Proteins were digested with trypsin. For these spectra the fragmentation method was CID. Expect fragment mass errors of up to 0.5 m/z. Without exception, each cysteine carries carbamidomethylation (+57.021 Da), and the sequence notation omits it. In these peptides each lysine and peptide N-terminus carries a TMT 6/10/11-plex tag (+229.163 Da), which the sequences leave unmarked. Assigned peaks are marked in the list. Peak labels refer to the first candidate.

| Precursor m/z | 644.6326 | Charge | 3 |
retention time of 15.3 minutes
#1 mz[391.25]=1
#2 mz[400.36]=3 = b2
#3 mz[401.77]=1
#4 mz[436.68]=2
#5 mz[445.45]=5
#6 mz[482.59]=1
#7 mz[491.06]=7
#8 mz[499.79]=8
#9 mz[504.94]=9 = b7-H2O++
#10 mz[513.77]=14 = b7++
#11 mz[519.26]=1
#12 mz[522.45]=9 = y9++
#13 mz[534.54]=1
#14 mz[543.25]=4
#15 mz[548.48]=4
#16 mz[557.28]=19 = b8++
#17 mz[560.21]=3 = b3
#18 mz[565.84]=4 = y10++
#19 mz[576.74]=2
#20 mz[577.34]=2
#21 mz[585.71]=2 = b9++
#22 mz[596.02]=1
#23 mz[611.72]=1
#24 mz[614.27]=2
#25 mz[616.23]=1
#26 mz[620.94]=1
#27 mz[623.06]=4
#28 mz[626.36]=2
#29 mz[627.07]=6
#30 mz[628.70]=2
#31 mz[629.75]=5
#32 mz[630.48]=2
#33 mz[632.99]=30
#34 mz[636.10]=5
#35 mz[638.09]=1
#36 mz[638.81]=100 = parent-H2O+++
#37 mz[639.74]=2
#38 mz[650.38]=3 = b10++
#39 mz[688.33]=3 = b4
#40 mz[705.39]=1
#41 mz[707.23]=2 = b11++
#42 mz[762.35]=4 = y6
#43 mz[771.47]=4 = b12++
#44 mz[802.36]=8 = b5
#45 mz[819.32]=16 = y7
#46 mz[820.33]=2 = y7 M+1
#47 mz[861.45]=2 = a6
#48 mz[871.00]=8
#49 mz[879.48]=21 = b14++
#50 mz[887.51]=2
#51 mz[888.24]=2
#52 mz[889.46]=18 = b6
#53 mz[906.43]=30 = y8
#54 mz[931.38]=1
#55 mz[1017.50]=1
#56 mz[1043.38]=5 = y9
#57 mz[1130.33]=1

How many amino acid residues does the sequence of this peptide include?
Residue count: 15.

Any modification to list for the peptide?
No.

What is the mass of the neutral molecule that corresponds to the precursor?
Neutral mass = 3 × (m/z − 1.00728) = 1930.876 Da.

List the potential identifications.
GLCQNSHSGENQTDR
Estimated confidence: 99%
Other possibilities: none in contention

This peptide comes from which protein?
Monocarboxylate transporter 7 (Slc16a6, B1AT66), residues 561 to 575.